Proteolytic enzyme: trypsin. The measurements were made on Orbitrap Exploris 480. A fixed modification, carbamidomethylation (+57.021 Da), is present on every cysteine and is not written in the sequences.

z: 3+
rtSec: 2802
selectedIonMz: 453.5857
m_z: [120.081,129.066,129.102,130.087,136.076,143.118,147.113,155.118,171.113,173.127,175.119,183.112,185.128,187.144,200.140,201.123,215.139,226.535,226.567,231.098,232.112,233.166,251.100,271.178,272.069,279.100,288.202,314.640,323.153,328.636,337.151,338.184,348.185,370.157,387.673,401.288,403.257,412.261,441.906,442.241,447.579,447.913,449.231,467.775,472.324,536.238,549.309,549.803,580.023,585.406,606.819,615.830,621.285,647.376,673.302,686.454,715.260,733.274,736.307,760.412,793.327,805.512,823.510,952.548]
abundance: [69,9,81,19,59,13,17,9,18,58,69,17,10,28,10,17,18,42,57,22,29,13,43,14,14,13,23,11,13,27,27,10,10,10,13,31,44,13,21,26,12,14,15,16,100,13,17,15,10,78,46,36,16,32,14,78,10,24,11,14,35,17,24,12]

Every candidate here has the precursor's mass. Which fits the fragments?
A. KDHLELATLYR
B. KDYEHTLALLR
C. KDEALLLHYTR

Which one? B, KDYEHTLALLR.

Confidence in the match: near certain
Annotated peaks:
- 175.119: y1
- 288.202: y2
- 401.288: y3
- 472.324: y4
- 585.406: y5
- 686.454: y6
- 823.510: y7
- 412.261: y7²⁺
- 952.548: y8
- 615.830: y10²⁺
- 536.238: b4
- 673.302: b5
- 337.151: b5²⁺
- 387.673: b6²⁺
- 271.178: y2-NH3
- 805.512: y7-H2O
- 403.257: y7-H2O²⁺
- 467.775: y8-H2O²⁺
- 549.309: y9-H2O²⁺
- 549.803: y9-NH3²⁺
- 606.819: y10-H2O²⁺
- 328.636: b5-NH3²⁺
- 447.579: parent-H2O³⁺
- 447.913: parent-NH3³⁺
- 185.128: int LA
- 187.144: int TL-CO
- 215.139: int TL
- 136.076: Imm-Y